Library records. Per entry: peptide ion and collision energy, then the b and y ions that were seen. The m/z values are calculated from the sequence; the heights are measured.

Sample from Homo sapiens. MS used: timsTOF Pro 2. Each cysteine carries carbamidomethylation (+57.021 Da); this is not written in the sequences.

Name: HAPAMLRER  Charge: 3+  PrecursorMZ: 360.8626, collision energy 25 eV
287.177	59	y4 2+
304.162	65	y2
377.193	66	b4
388.216	100	y6 2+
436.742	74	y7 2+
460.263	47	y3
472.261	89	y8 2+
573.347	46	y4
704.387	71	y5
775.424	61	y6
872.477	54	y7

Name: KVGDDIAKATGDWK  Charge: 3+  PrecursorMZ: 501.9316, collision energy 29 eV
228.171	82	b2
258.127	72	b5 2+
333.192	99	y2
400.219	36	b4
505.241	44	y4
515.246	50	b5
552.788	100	y10 2+
606.288	57	y5
628.330	19	b6
638.812	73	y12 2+
677.325	88	y6
679.341	72	b13 2+
688.346	86	y13 2+
699.367	51	b7
805.420	38	y7
827.462	78	b8
876.457	46	y8
898.499	50	b9
1171.595	11	b12

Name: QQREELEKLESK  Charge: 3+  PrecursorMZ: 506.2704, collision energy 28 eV
234.145	46	y2
271.638	31	b4 2+
363.187	12	y3
413.226	30	b3
423.750	51	y7 2+
457.222	57	b7 2+
476.271	22	y4
521.270	30	b8 2+
604.366	77	y5
630.843	58	y10 2+
642.333	36	b10 2+
671.311	100	b5
694.873	28	y11 2+
733.409	28	y6
784.395	39	b6
846.493	12	y7
913.437	38	b7
1041.532	22	b8

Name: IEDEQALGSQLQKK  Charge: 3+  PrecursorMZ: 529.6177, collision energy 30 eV
358.161	33	b3
403.266	14	y3
487.203	20	b4
516.350	48	y4
550.825	60	y10 2+
615.262	16	b5
644.409	17	y5
672.859	45	y12 2+
686.299	58	b6
731.441	28	y6
737.381	25	y13 2+
788.462	100	y7
799.383	26	b7
901.547	27	y8
972.584	71	y9
1100.642	27	y10
1229.685	44	y11

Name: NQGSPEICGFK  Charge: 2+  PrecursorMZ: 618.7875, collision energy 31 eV
243.109	40	b2
300.130	10	b3
351.203	23	y3
387.162	18	b4
511.233	27	y4
613.258	34	b6
624.317	35	y5
753.360	23	y6
850.413	100	y7
937.445	35	y8
943.394	2	b9
994.466	95	y9

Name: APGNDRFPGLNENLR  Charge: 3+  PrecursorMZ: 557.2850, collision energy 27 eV
226.119	7	b3
402.246	28	y3
428.209	16	b8 2+
456.720	35	b9 2+
456.749	27	y8 2+
530.283	28	y9 2+
531.289	36	y4
570.283	30	b11 2+
608.333	35	y10 2+
611.290	17	b6
645.331	36	y5
665.847	30	y11 2+
722.868	25	y12 2+
751.379	100	y13 2+
758.358	14	b7
758.416	16	y6
799.905	24	y14 2+
815.437	16	y7
912.432	9	b9
912.490	3	y8
1059.558	15	y9

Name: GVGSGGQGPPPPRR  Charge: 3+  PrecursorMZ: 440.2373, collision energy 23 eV
509.781	36	y10 2+
525.326	9	y4
553.297	18	y11 2+
581.807	100	y12 2+
600.274	31	b8
622.378	18	y5
719.431	16	y6
776.453	3	y7
904.511	20	y8
988.485	7	b12

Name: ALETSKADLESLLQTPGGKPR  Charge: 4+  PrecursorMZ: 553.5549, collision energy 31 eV
272.172	20	y2
306.185	35	y6 2+
356.709	36	y7 2+
420.738	52	y8 2+
457.288	5	y4
502.251	22	b5
514.310	40	y5
573.288	10	b11 2+
577.338	57	y11 2+
611.362	100	y6
630.346	33	b6
701.383	17	b7
712.410	43	y7
791.433	41	y15 2+
816.410	27	b8
840.469	59	y8
855.481	29	y16 2+
949.521	59	y18 2+
953.553	37	y9
1058.536	36	b10
1145.568	9	b11

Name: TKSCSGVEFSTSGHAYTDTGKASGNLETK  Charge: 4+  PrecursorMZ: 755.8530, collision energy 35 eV
230.150	76	b2
248.160	73	y2
317.182	39	b3
553.296	83	y11 2+
564.245	42	b5
636.282	16	b12 2+
661.333	73	y13 2+
661.352	24	y6
720.334	44	b7
748.384	67	y7
778.384	100	y15 2+
819.421	60	y8
849.377	40	b8
850.373	37	b16 2+
875.424	56	y17 2+
900.896	32	b17 2+
918.940	53	y18 2+
958.410	50	b18 2+
969.464	55	y19 2+
996.445	37	b9
1012.980	39	y20 2+
1037.445	94	b20 2+
1086.514	53	y21 2+
1151.035	49	y22 2+
1272.596	22	y25 2+
1328.579	59	b13

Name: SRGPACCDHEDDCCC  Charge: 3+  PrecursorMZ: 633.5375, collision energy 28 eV
301.162	46	b3
339.079	41	y2
469.252	24	b5
499.110	29	y3
521.203	30	b9 2+
585.724	67	b10 2+
629.282	33	b6
643.238	68	b11 2+
700.751	69	b12 2+
780.767	100	b13 2+
789.313	25	b7
860.782	33	b14 2+
904.340	24	b8
1041.399	6	b9

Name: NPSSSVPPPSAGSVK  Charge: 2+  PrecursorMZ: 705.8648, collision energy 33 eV
386.167	34	b4
390.235	22	y4
473.199	22	b5
548.304	31	y6
572.267	31	b6
645.357	27	y7
742.409	17	y8
766.373	11	b8
839.462	100	y9
938.531	9	y10
1021.495	13	b11
1025.563	27	y11
1112.595	11	y12
1199.627	19	y13

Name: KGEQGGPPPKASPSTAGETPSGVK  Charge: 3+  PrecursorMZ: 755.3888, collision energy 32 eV
303.203	47	y3
315.166	71	b3
376.190	93	b8 2+
487.287	19	y5
500.246	67	b5
517.262	39	y11 2+
524.283	69	b11 2+
557.268	100	b6
565.788	15	y12 2+
567.799	93	b12 2+
588.335	50	y6
616.325	57	b13 2+
644.823	46	y14 2+
654.321	34	b7
710.365	60	b15 2+
745.884	69	b16 2+
751.373	52	b8
757.396	60	y16 2+
774.394	31	b17 2+
774.399	40	y8
805.923	15	y17 2+
845.436	20	y9
889.439	46	b19 2+
911.471	34	y20 2+
946.484	46	y10
975.500	59	y21 2+
976.521	19	b10
1033.516	30	y11
1047.558	37	b11
1059.527	81	b23 2+
1068.532	46	y23 2+
1130.569	57	y12
1134.590	7	b12
1217.601	25	y13
1288.638	43	y14
1416.733	30	y15

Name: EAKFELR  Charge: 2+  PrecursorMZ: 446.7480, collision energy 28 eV
288.203	21	y2
417.246	14	y3
476.250	16	b4
564.314	100	y4
692.409	34	y5
718.377	26	b6
763.446	16	y6